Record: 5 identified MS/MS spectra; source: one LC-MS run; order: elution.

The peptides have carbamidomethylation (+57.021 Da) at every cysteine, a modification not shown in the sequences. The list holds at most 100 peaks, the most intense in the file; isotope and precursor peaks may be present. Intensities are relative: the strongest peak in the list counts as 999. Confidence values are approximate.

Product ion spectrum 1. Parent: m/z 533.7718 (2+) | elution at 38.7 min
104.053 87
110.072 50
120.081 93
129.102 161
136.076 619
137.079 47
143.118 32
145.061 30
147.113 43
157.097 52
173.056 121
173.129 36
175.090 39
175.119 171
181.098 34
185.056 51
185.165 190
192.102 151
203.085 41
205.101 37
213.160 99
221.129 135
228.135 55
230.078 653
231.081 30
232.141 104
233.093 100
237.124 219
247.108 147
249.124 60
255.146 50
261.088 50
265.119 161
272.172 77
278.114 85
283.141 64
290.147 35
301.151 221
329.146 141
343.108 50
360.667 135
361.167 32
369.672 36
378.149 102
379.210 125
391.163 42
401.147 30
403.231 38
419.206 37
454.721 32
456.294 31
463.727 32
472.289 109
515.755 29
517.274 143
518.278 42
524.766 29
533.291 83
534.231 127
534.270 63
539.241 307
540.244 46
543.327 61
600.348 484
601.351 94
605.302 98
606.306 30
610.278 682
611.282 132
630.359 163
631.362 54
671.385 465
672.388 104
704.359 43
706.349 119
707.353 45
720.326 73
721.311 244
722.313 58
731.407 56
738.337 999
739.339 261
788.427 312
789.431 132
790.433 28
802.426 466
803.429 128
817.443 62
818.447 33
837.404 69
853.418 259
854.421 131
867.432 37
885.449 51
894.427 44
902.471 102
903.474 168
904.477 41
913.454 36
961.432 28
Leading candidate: YTMAGATVPR (confidence 99%)
Formula: C46H75N13O14S
Bond coverage: 8 of 9
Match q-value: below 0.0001
Observed mass: 1065.529 Da
Fragment matches: 175.119 = y1+, 272.172 = y2+, 472.289 = y4+, 543.327 = y5+, 600.348 = y6+, 671.385 = y7+, 802.426 = y8+, 903.474 = y9+, 265.119 = b2+, 255.146 = y2-NH3+, 247.108 = b2-H2O+, 378.149 = b3-H2O+, 237.124 = a2+, 524.766 = precursor-H2O++, 301.151 = int(AGAT), 104.053 = Imm-M, 136.076 = Imm-Y, 137.079 = Imm-Y 13C, 601.351 = y6+ 13C, 672.388 = y7+ 13C, 803.429 = y8+ 13C, 904.477 = y9+ 13C
Looks chimeric with: DGGVQACFGR (2+, m/z 533.74): 173.056 = b2+, 230.078 = b3+, 232.141 = y2+, 329.146 = b4+, 379.210 = y3+, 539.241 = y4+, 610.278 = y5+, 738.337 = y6+, 837.404 = y7+, 894.427 = y8+

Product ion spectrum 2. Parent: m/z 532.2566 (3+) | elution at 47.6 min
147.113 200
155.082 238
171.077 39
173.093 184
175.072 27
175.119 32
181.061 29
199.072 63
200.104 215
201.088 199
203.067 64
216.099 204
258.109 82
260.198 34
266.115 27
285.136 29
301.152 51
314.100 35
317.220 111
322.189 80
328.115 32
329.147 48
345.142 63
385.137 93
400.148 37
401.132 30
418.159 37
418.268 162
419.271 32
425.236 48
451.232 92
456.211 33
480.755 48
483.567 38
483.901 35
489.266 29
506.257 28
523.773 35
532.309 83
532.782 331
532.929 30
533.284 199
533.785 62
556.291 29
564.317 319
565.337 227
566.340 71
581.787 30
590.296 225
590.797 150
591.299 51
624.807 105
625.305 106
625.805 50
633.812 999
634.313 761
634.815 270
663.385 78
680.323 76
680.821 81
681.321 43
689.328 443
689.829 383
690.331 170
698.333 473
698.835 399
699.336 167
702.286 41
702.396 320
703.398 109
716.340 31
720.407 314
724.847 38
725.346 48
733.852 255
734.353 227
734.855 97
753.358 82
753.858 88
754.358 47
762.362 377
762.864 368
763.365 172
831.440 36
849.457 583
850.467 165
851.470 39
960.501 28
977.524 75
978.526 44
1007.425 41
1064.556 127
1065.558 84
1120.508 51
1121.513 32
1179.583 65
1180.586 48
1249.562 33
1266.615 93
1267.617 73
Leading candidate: AGAESDSQFHFTGIK (confidence 99%)
Formula: C70H103N19O24
Bond coverage: 14 of 14
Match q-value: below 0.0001
Protein match: ATP synthase membrane subunit DAPIT, mitochondrial (Atp5mk, A0A3L7HY44)
Organism: Cricetulus griseus
Observed mass: 1593.748 Da
Fragment matches: 147.113 = y1+, 260.198 = y2+, 317.220 = y3+, 418.268 = y4+, 565.337 = y5+, 702.396 = y6+, 849.457 = y7+, 425.236 = y7++, 977.524 = y8+, 489.266 = y8++, 1064.556 = y9+, 1179.583 = y10+, 590.296 = y10++, 1266.615 = y11+, 633.812 = y11++, 698.333 = y12++, 733.852 = y13++, 762.362 = y14++, 200.104 = b3+, 329.147 = b4+, 960.501 = y8-NH3+, 480.755 = y8-NH3++, 523.773 = y9-H2O++, 581.787 = y10-NH3++, 624.807 = y11-H2O++, 689.328 = y12-H2O++, 724.847 = y13-H2O++, 753.358 = y14-H2O++, 301.152 = a4+, 173.093 = int(AE-CO), 175.072 = int(SD-CO), 201.088 = int(AE), 203.067 = int(SD), 258.109 = int(GAE), 285.136 = int(FH), 418.159 = int(SDSQ), 419.271 = y4+ 13C, 566.340 = y5+ 13C, 590.797 = y10++ 13C, 591.299 = y10++ 13C2, 625.305 = y11-H2O++ 13C, 625.805 = y11-H2O++ 13C2, 634.313 = y11++ 13C, 634.815 = y11++ 13C2, 689.829 = y12-H2O++ 13C, 690.331 = y12-H2O++ 13C2, 698.835 = y12++ 13C, 699.336 = y12++ 13C2, 703.398 = y6+ 13C, 725.346 = y13-H2O++ 13C, 734.353 = y13++ 13C, 734.855 = y13++ 13C2, 753.858 = y14-H2O++ 13C, 754.358 = y14-H2O++ 13C2, 762.864 = y14++ 13C, 763.365 = y14++ 13C2, 850.467 = y7+ 13C, 851.470 = y7+ 13C2, 978.526 = y8+ 13C, 1065.558 = y9+ 13C, 1180.586 = y10+ 13C, 1267.617 = y11+ 13C
Looks chimeric with: TNEGVIEFR (2+, m/z 532.77): 175.119 = y1+, 216.099 = b2+, 322.189 = y2+, 345.142 = b3+, 451.232 = y3+, 564.317 = y4+, 663.385 = y5+, 720.407 = y6+

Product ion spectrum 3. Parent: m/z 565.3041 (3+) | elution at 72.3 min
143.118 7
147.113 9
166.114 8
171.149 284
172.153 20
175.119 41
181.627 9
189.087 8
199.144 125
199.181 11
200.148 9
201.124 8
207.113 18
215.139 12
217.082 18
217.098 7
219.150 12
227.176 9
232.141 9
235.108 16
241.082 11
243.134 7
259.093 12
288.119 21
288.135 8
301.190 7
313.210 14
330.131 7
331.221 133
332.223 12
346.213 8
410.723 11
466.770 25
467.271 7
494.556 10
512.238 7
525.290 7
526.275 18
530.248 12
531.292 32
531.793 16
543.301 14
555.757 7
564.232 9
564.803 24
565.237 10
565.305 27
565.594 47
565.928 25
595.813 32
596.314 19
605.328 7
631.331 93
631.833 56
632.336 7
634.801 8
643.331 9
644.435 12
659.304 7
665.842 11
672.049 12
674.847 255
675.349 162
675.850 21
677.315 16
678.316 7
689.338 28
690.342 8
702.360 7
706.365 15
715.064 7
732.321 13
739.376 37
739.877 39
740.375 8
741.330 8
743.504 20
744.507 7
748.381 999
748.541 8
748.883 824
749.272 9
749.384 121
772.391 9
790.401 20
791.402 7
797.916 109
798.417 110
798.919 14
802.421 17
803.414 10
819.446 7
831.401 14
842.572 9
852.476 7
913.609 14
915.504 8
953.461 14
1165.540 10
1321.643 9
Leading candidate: VVFSAEELIYPDRR (confidence 99%)
Formula: C77H120N20O23
Bond coverage: 12 of 13
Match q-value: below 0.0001
Observed mass: 1692.890 Da
Fragment matches: 175.119 = y1+, 331.221 = y2+, 166.114 = y2++, 543.301 = y4+, 706.365 = y5+, 819.446 = y6+, 466.770 = y7++, 531.292 = y8++, 595.813 = y9++, 631.331 = y10++, 674.847 = y11++, 748.381 = y12++, 797.916 = y13++, 199.144 = b2+, 346.213 = b3+, 313.210 = y2-H2O+, 525.290 = y4-H2O+, 526.275 = y4-NH3+, 689.338 = y5-NH3+, 802.421 = y6-NH3+, 915.504 = y7-NH3+, 665.842 = y11-H2O++, 739.376 = y12-H2O++, 171.149 = a2+, 565.305 = precursor+++, 199.181 = int(LI-CO), 207.113 = int(FS-CO), 215.139 = int(EL-CO), 217.098 = int(FS-H2O), 227.176 = int(LI), 235.108 = int(FS), 241.082 = int(EE-H2O), 243.134 = int(EL), 259.093 = int(EE), 330.131 = int(AEE), 172.153 = a2+ 13C, 200.148 = b2+ 13C, 332.223 = y2+ 13C, 467.271 = y7++ 13C, 531.793 = y8++ 13C, 596.314 = y9++ 13C, 631.833 = y10++ 13C, 632.336 = y10++ 13C2, 675.349 = y11++ 13C, 675.850 = y11++ 13C2, 690.342 = y5-NH3+ 13C, 739.877 = y12-H2O++ 13C, 740.375 = y12-H2O++ 13C2, 748.883 = y12++ 13C, 749.384 = y12++ 13C2, 798.417 = y13++ 13C, 798.919 = y13++ 13C2
Looks chimeric with: SEAVVAVLLTK (2+, m/z 565.35): 147.113 = y1+, 217.082 = b2+, 288.119 = b3+, 644.435 = y6+, 743.504 = y7+, 842.572 = y8+, 913.609 = y9+

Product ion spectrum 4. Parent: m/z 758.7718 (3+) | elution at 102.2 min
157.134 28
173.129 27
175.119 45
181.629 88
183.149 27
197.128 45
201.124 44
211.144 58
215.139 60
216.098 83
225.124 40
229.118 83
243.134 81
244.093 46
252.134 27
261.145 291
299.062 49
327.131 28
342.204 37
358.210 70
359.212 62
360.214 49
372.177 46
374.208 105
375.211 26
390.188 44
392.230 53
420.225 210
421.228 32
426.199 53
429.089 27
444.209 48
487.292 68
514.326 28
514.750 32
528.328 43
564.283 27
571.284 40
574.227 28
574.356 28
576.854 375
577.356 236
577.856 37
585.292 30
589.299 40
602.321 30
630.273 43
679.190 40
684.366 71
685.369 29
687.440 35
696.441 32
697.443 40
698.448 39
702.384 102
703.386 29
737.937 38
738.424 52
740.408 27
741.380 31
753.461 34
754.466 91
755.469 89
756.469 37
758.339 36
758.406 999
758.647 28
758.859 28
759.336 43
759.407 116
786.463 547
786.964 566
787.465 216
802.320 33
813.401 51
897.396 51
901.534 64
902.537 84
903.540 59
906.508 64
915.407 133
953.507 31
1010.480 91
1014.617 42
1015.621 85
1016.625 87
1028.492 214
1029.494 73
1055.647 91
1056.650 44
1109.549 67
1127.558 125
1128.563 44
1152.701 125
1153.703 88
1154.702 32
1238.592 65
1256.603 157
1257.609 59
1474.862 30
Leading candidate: SQPLYLPPGPAPPSALLSGVALK picked at isotope +1 (confidence 90%)
Formula: C107H173N25O29
Bond coverage: 9 of 22
Observed mass: 2273.294 Da (M+1 peak)
Fragment matches: 574.356 = y6+, 687.440 = y7+, 1055.647 = y11+, 528.328 = y11++, 1152.701 = y12+, 576.854 = y12++, 1474.862 = y16+, 737.937 = y16++, 786.463 = y17++, 216.098 = b2+, 589.299 = b5+, 702.384 = b6+, 953.507 = b9+, 571.284 = b5-H2O+, 684.366 = b6-H2O+, 252.134 = int(PPG), 374.208 = int(PLY), 420.225 = int(PPGPA), 487.292 = int(PLYL), 375.211 = int(PLY) 13C, 421.228 = int(PPGPA) 13C, 577.356 = y12++ 13C, 577.856 = y12++ 13C2, 685.369 = b6-H2O+ 13C, 703.386 = b6+ 13C, 786.964 = y17++ 13C, 787.465 = y17++ 13C2, 1056.650 = y11+ 13C, 1153.703 = y12+ 13C, 1154.702 = y12+ 13C2
Looks chimeric with: AGDTVGEGDLLVELE (2+, m/z 758.88): 244.093 = b3+, 261.145 = y2+, 390.188 = y3+, 444.209 = b5+, 630.273 = b7+, 802.320 = b9+, 915.407 = b10+, 1028.492 = b11+, 1127.558 = b12+, 1256.603 = b13+

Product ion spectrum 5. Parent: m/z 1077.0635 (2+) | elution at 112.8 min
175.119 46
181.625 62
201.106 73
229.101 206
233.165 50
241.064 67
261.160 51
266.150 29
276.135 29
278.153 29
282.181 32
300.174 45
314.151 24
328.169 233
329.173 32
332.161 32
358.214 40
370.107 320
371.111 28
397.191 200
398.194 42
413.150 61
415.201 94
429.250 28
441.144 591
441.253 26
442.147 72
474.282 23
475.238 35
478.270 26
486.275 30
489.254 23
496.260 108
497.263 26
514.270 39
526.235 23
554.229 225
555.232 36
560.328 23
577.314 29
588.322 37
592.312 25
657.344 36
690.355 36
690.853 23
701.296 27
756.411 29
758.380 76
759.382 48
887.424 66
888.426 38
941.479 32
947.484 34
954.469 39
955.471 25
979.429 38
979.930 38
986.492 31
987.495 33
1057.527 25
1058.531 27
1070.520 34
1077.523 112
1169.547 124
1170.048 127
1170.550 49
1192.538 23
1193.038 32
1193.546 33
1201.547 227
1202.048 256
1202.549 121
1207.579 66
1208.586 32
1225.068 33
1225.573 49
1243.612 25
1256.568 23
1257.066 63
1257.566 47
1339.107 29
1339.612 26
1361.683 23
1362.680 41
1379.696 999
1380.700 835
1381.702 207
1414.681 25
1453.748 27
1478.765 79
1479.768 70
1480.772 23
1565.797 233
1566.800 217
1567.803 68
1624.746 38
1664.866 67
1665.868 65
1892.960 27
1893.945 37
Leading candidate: LFPMVSVPTNLTYSEWLR (confidence 99%)
Formula: C101H153N23O27S
Bond coverage: 10 of 17
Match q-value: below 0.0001
Observed mass: 2152.112 Da
Fragment matches: 175.119 = y1+, 474.282 = y3+, 690.355 = y5+, 954.469 = y7+, 1379.696 = y11+, 1478.765 = y12+, 1565.797 = y13+, 1664.866 = y14+, 1892.960 = y16+, 261.160 = b2+, 358.214 = b3+, 489.254 = b4+, 588.322 = b5+, 1361.683 = y11-H2O+, 1362.680 = y11-NH3+, 657.344 = b6-H2O+, 756.411 = b7-H2O+, 233.165 = a2+, 560.328 = a5+, 328.169 = int(PMV), 415.201 = int(PMVS), 475.238 = int(FPMV), 514.270 = int(PMVSV), 329.173 = int(PMV) 13C, 955.471 = y7+ 13C, 1380.700 = y11+ 13C, 1381.702 = y11+ 13C2, 1479.768 = y12+ 13C, 1480.772 = y12+ 13C2, 1566.800 = y13+ 13C, 1567.803 = y13+ 13C2, 1665.868 = y14+ 13C

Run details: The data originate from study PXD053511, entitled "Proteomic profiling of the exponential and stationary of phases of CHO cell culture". Sample species: Cricetulus griseus. Conditions of this sample: strain: CHO-K1GS (non-antibody producing); material: cell pellet; medium: CD FortiCHO with 4 mM L-glutamine; treatment: cycloheximide before harvest; dose: 100 µg/ml for 5 min; time: 96 h (exponential phase). Proteins were digested with trypsin. Mass spectrometer: Orbitrap Eclipse. Fragmentation method: HCD.